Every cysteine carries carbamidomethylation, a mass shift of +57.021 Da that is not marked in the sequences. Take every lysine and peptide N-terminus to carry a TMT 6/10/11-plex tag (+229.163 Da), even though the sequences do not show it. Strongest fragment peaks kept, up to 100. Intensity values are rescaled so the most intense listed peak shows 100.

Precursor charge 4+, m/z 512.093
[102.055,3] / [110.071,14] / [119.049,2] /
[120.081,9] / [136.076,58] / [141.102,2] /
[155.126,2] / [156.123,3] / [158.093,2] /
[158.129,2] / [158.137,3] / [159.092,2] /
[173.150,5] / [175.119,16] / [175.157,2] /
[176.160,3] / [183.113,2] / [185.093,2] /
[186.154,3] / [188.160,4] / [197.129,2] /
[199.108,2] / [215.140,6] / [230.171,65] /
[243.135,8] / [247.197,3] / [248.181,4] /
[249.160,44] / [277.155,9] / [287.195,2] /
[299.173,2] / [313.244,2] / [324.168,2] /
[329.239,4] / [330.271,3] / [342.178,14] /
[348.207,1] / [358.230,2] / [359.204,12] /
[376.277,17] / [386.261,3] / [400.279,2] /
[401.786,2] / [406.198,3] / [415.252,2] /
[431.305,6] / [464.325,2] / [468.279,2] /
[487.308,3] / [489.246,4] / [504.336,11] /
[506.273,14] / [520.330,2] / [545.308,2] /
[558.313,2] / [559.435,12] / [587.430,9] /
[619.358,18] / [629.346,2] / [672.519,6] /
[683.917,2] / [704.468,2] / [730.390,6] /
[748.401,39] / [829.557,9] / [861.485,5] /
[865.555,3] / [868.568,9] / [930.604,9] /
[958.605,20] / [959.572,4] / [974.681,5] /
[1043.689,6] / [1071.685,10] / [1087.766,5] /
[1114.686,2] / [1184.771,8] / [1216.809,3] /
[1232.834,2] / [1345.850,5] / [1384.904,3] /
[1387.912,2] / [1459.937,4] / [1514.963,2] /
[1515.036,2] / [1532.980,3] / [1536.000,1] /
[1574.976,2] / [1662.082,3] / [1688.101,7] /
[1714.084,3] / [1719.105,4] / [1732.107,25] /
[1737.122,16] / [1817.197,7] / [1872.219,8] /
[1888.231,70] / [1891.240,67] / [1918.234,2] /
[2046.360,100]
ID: KIEEILKQK [90%]
Chemical formula: C83[13C]16H173N17[15N]4O23 | Matched intensity: 23% | Cleavages seen: 8 of 8 | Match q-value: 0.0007 | Organism: Homo sapiens | Precursor neutral mass: 2044.343 Da | Residues whose order the peaks leave open: none
Peak assignments: 102.06 is E immonium, 230.17 is whole tag, 376.28 is y1, 431.31 is y3^2+, 487.31 is y2-17, 504.34 is y2, 559.44 is a1, 587.43 is b1, 672.52 is a2, 829.56 is b3, 930.60 is a4, 958.61 is b4, 974.68 is y4, 1043.69 is a5, 1071.69 is b5, 1087.77 is y5, 1184.77 is b6, 1216.81 is y6, 1345.85 is y7

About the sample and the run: The biological source of the sample is Homo sapiens. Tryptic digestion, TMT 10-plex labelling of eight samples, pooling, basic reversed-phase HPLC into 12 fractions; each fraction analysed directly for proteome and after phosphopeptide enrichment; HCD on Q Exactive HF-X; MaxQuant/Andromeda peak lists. The protein sample was treated with trypsin for digestion. The mass spectrometer was Q Exactive HF-X. Processing: isotope clusters collapsed and converted to charge 1; other peaks left as measured.